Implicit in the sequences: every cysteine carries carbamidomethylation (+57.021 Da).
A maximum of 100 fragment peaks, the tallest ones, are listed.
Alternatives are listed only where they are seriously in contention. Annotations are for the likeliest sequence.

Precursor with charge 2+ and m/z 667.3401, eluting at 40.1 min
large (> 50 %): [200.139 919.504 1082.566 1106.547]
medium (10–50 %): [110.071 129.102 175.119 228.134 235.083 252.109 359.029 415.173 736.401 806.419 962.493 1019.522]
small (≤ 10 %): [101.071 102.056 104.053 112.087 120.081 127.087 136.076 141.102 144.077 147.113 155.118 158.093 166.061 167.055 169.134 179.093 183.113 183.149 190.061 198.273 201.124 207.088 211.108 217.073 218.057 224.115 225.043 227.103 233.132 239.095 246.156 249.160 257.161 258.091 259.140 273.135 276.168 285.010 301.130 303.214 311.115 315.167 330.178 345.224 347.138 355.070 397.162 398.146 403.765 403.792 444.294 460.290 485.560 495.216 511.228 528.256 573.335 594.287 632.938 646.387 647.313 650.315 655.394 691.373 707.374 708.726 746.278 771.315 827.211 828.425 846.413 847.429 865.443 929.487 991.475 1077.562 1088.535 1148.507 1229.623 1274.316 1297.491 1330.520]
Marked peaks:
- 175.119: y1
- 246.156: y2
- 345.224: y3
- 444.294: y4
- 573.335: y5
- 736.401: y6
- 865.443: y7
- 962.493: y8
- 1019.522: y9
- 1106.547: y10
- 228.134: b2
- 315.167: b3
- 1088.535: b10
- 158.093: y1-NH3
- 847.429: y7-H2O
- 211.108: b2-NH3
- 200.139: a2
- 102.056: imm. E
- 112.087: imm. R-NH3
- 136.076: imm. Y
Sequence: NISGPEYEVVAR
Match probability: 99%
Could also be: none
Modified residues: none
Formula: C58H92N16O20
Calculated mass: 1332.6674 Da
Intensity explained: 34%
Backbone bonds with an ion: 10 of 11
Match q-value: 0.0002
Protein match: FACT complex subunit SSRP1 (A0A3Q0KPJ4)
Residues: 304-315
Precursor neutral mass: 1332.666 Da
Order not fixed by the main ion series: N1-I2

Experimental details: The sample is from Schistosoma mansoni. Recorded for this sample: material: esophageal fragment; time: adult, 45 days after mouse infection. The digesting enzyme was trypsin.